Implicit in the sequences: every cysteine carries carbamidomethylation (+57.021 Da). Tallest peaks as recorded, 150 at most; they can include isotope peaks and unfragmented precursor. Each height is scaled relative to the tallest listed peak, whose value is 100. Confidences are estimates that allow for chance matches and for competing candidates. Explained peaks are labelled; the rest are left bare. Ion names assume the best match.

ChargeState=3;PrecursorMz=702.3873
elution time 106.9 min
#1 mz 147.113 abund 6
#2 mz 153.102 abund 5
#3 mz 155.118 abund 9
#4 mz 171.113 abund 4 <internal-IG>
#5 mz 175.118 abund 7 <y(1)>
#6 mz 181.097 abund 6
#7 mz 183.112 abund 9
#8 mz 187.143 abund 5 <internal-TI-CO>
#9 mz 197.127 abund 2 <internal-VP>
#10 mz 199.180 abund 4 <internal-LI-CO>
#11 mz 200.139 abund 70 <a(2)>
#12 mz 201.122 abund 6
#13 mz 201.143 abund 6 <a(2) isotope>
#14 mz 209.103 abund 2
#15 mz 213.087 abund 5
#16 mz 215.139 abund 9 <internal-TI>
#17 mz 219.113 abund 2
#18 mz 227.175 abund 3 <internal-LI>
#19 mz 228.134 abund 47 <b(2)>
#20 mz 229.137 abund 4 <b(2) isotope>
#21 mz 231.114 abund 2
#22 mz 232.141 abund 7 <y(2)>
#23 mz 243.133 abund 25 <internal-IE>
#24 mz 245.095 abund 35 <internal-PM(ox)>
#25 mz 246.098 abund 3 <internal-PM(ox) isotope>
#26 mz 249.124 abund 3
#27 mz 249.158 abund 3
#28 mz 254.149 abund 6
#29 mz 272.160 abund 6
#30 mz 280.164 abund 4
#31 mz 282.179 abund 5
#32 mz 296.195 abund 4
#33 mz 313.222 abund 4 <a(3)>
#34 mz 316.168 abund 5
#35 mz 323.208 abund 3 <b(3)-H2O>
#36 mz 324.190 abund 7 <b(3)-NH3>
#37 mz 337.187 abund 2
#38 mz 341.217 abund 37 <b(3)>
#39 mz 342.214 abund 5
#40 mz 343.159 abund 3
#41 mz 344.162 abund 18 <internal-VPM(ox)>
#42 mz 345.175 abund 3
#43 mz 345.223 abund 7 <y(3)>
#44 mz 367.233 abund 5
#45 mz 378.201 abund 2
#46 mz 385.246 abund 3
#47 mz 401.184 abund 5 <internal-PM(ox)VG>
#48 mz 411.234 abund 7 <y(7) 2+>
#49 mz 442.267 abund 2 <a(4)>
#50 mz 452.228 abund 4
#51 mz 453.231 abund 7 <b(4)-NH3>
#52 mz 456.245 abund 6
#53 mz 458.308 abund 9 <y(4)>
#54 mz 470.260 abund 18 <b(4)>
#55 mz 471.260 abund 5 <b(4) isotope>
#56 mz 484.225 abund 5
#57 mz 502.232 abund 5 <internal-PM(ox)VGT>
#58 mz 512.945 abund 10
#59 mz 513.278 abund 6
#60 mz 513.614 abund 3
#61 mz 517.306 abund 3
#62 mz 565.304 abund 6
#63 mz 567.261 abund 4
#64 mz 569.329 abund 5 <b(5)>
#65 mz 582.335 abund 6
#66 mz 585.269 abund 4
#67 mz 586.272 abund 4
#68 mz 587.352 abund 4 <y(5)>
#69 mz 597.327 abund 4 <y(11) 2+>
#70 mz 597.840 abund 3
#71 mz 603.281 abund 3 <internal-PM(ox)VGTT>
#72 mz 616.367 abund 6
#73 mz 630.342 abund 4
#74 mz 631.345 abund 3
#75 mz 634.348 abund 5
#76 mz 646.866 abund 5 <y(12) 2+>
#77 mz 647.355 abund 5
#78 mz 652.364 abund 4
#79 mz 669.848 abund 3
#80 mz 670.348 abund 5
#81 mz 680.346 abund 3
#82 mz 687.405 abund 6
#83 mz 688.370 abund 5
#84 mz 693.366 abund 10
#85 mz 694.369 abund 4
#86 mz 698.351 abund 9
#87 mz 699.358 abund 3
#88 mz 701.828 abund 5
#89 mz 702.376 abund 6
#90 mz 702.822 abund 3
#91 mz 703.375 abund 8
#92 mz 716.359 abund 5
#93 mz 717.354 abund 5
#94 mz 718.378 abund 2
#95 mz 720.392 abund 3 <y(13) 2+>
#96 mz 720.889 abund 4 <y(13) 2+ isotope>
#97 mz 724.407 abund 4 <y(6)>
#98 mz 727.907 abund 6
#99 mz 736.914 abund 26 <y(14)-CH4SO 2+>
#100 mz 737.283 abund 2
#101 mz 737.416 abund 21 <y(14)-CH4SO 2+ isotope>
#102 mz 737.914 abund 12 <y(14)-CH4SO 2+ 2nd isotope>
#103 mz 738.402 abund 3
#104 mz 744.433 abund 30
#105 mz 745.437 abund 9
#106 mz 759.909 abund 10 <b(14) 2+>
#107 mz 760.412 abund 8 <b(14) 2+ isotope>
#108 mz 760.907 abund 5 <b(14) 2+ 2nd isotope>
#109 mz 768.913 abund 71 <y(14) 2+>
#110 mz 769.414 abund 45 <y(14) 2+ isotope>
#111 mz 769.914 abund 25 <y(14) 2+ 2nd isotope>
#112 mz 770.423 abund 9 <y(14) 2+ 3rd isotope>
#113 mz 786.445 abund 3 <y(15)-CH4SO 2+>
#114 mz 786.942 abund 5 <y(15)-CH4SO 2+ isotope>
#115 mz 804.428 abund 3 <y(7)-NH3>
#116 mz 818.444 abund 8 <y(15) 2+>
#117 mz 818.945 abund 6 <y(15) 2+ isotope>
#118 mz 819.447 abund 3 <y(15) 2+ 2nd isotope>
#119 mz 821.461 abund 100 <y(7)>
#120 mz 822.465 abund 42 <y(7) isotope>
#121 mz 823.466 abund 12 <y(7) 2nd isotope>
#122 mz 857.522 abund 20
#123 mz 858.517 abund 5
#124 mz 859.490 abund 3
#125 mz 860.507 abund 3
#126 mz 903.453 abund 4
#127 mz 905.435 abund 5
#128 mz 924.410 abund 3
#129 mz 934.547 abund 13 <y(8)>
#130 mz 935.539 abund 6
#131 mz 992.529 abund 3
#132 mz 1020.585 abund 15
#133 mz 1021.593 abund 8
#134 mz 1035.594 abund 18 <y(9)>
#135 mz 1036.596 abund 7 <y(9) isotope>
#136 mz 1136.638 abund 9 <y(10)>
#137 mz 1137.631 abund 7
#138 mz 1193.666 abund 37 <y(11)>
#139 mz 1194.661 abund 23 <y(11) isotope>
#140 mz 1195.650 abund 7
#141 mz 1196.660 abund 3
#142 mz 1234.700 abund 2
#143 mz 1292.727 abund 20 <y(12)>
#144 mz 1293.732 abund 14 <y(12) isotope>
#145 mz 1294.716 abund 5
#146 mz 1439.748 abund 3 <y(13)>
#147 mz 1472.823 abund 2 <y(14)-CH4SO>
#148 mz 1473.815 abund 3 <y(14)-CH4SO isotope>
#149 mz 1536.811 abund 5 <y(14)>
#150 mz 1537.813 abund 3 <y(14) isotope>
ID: NLIEVPM(ox)VGTTIPHEIIGR, secure, 99%
Modified residues: oxidation on M7; Calculated mass: 2104.1351 Da; Error: +2.4 ppm; Intensity explained: 69%; Bonds covered: 17 of 18; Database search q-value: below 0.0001; Protein: Small ribosomal subunit protein uS5 (rpsE, A0ABM5M3T8); Residues: 70-88; Protein's organism: Bacillus atrophaeus; Stretches of unproven order: N1-L2

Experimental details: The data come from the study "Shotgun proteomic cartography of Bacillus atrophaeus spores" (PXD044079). The sample is from Bacillus atrophaeus ATCC 9372. Recorded for this sample: strain: ATCC 9372; material: spores; extract: SDS-PAGE single band, trypsin digest. Protein digestion was performed with trypsin. The spectra were recorded on Q Exactive HF.